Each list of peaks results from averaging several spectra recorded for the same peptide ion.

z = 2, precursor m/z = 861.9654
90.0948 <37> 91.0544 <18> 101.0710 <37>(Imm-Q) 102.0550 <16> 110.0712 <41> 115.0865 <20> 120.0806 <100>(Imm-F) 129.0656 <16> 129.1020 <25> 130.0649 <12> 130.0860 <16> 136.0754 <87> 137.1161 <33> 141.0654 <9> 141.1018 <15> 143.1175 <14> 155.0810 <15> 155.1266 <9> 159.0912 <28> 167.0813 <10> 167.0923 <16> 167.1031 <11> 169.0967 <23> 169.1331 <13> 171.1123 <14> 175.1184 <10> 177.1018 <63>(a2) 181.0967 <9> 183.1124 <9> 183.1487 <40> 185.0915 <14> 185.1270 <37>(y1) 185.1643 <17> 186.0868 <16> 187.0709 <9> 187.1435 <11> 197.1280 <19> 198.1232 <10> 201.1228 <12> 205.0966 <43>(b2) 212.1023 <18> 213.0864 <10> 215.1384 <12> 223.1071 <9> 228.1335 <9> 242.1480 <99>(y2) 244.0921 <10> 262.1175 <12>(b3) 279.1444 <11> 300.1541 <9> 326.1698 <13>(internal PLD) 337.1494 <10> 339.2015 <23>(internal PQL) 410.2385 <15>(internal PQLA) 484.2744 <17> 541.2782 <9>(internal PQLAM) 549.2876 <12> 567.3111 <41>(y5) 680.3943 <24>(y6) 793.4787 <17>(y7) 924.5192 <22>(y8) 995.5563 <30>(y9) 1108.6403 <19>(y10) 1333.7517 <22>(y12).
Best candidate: GFGQPQLAMILPLDGR(+10), probability 0.99
Calculated monoisotopic mass: 1721.9162 Da
Protein: Protein YcgL (ycgL, P0AB43)
Taxon: Escherichia coli
Order taken from the database: G1-F2, P5-Q6, P12-D14

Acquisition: Sample source (organism): Escherichia coli. For these spectra the fragmentation method was HCD.